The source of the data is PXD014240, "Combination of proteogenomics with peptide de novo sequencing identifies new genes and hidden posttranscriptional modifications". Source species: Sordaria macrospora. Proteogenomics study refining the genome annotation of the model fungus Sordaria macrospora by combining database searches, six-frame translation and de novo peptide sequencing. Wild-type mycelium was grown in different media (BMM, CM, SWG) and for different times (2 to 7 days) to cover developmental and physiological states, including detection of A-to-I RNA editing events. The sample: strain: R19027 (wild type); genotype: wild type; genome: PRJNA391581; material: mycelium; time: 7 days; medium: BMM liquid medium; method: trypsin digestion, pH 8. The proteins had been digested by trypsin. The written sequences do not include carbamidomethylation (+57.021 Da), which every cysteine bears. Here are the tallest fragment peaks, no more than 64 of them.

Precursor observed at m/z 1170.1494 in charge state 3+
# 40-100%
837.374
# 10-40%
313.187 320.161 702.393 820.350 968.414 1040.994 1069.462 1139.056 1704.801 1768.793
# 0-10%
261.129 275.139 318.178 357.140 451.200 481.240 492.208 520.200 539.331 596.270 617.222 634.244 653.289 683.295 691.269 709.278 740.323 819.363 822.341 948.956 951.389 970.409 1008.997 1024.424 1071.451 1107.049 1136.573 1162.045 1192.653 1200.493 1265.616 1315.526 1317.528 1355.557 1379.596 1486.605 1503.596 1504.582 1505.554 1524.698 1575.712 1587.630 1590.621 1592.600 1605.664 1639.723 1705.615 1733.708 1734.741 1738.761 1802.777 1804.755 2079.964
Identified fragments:
| m/z | ion |
|---|---|
| 318.18 | y3 |
| 481.24 | y4 |
| 596.27 | y5 |
| 683.30 | y6 |
| 740.32 | y7 |
| 837.37 | y8 |
| 968.41 | y9 |
| 1069.46 | y10 |
| 1200.49 | y11 |
| 1315.53 | y12 |
| 1503.60 | y14 |
| 1590.62 | y15 |
| 320.16 | b3 |
| 451.20 | b4 |
| 1024.42 | b9 |
| 1605.66 | b14 |
| 1733.71 | b16 |
| 1804.76 | b17 |
| 819.36 | y8-H2O |
| 820.35 | y8-NH3 |
| 951.39 | y9-NH3 |
| 1587.63 | b30-NH3²⁺ |
| 357.14 | PGSD internal |
| 520.20 | PGSDY internal |
| 634.24 | PGSDYN internal |
Best match: GYVMSDWNAQHTTNGAANSGMDMTMPGSDYNGK
Reliability: 0.99
Mods: none | Explained intensity: 56% | Backbone bonds with an ion: 18 of 32 | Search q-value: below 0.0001
Probably co-isolated: M[Oxidation]IPSKPM[Oxidation]CVEAFTDYPPLGR (2+), giving b2 261.13, y5 539.33, y6 702.39, y10 1136.57, y11 1265.62, b13 1524.70, b14 1639.72, y15 1768.79, b15 1802.78